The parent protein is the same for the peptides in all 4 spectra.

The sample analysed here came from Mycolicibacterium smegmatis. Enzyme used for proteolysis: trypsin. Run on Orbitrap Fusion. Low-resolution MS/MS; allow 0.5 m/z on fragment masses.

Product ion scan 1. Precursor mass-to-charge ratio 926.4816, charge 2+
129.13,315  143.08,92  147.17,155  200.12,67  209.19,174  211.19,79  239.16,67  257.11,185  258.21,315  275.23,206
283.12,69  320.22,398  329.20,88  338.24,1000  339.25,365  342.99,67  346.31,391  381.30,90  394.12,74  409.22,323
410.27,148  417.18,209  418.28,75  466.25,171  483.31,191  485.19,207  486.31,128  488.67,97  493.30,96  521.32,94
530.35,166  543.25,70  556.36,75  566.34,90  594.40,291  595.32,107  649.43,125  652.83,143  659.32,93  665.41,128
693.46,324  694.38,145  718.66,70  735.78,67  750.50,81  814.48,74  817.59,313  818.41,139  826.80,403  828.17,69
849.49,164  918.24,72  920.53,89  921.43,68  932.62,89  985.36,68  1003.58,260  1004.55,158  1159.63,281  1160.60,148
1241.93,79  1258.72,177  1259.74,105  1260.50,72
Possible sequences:
1. SIHAGQVGVADGTELAAQK (confidence 0.99)
Peak assignments: 338.24 is b3, 826.80 is y17++, 320.22 is b3-H2O, 346.31 is y3, 693.46 is b7, 409.22 is b4, 258.21 is y2-NH3, 129.13 is y1-H2O, 817.59 is y8, 594.40 is b6, 1159.63 is y12, 1003.58 is y10, 417.18 is y4, 275.23 is y2, 1258.72 is y13, 466.25 is b5, 530.35 is y5, 849.49 is b9, 1004.55 is y10 M+1, 147.17 is y1, 1160.60 is y12 M+1, 694.38 is b7 M+1, 818.41 is y8 M+1, 665.41 is a7, 595.32 is b6 M+1, 1259.74 is y13 M+1, 493.30 is y10-H2O++, 659.32 is y6, 381.30 is a4, 566.34 is a6, 920.53 is b10, 932.62 is y9, 329.20 is y3-NH3, 750.50 is b8, 418.28 is y4 M+1, 718.66 is b15++

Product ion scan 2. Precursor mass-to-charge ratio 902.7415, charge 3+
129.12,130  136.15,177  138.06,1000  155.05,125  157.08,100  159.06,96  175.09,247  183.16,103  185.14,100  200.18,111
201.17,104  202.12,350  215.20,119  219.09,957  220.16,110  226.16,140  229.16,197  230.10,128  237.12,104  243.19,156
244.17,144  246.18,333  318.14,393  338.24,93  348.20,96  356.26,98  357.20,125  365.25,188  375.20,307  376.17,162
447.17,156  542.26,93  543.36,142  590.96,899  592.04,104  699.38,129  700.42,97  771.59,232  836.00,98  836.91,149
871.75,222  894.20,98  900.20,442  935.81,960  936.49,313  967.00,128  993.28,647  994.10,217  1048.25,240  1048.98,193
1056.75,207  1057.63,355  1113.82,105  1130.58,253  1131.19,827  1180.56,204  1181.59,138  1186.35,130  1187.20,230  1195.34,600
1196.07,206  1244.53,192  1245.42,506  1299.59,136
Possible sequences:
1. AM(ox)VEFQDAGAEVFDYGNSIRDEAR (confidence 0.99)
Peak assignments: 935.81 is y17++, 219.09 is b2, 590.96 is y10++, 993.28 is y18++, 1195.34 is y21++, 900.20 is y16++, 318.14 is b3, 246.18 is y2, 375.20 is y3, 1130.58 is y20++, 175.09 is y1, 771.59 is y13++, 871.75 is y15++, 1180.56 is y10, 229.16 is y2-NH3, 1244.53 is y22++, 136.15 is imm. Y, 447.17 is b4, 1181.59 is y10 M+1, 357.20 is y3-H2O, 157.08 is y1-H2O, 836.00 is y14++

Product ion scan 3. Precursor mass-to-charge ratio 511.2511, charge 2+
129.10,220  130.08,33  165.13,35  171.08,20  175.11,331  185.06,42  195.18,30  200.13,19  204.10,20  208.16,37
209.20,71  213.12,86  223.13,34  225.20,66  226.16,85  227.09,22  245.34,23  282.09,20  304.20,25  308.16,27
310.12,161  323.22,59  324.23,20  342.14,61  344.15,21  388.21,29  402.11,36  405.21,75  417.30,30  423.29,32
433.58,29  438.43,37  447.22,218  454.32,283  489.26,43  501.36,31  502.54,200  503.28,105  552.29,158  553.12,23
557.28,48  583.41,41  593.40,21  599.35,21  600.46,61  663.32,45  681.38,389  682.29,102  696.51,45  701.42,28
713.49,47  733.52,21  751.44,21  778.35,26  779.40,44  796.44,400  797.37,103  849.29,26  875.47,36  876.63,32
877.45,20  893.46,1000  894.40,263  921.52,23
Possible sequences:
1. KPDEFTER (confidence 0.99)
Peak assignments: 893.46 is y7, 796.44 is y6, 681.38 is y5, 175.11 is y1, 894.40 is y7 M+1, 447.22 is y7++, 502.54 is p-H2O++, 552.29 is y4, 797.37 is y6 M+1, 682.29 is y5 M+1, 226.16 is b2, 405.21 is y3, 209.20 is b2-NH3, 323.22 is b3-H2O, 663.32 is y5-H2O, 779.40 is y6-NH3, 208.16 is b2-H2O, 875.47 is y7-H2O, 388.21 is y3-NH3, 701.42 is b6-NH3, 778.35 is y6-H2O, 304.20 is y2, 553.12 is y4 M+1, 599.35 is b5-H2O

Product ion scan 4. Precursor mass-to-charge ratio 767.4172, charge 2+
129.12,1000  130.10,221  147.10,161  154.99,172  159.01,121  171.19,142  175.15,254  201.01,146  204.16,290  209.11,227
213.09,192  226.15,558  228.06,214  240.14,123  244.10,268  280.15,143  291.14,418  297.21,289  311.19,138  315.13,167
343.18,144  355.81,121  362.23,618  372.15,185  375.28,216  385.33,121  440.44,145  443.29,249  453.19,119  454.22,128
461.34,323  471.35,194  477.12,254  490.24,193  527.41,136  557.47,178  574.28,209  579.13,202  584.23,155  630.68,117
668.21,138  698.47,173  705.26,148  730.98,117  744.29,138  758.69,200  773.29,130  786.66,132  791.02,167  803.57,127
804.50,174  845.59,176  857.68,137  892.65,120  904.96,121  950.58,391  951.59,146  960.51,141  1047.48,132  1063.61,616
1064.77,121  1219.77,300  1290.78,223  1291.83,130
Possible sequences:
1. DKAGVLFNDLVASGK (confidence 0.99)
Peak assignments: 129.12 is y1-H2O, 362.23 is y4, 1063.61 is y10, 226.15 is b2-H2O, 291.14 is y3, 950.58 is y9, 461.34 is y5, 1219.77 is y12, 204.16 is y2, 297.21 is b3-H2O, 244.10 is b2, 443.29 is a5 or y5-H2O, 1290.78 is y13, 574.28 is y6, 758.69 is p-H2O++, 471.35 is b5, 372.15 is b4, 845.59 is b8, 315.13 is b3, 147.10 is y1, 584.23 is b6, 951.59 is y9 M+1, 960.51 is b9, 1291.83 is y13 M+1, 454.22 is b5-NH3, 803.57 is y8, 1064.77 is y10 M+1, 453.19 is b5-H2O

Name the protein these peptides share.
Urocanate hydratase (hutU, A0QRN3).

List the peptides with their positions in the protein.
KPDEFTER (285-292), AMVEFQDAGAEVFDYGNSIRDEAR (303-326), DKAGVLFNDLVASGK (413-427), SIHAGQVGVADGTELAAQK (493-511).

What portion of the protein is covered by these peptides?
Coverage by residue: 66 of 552 (12%).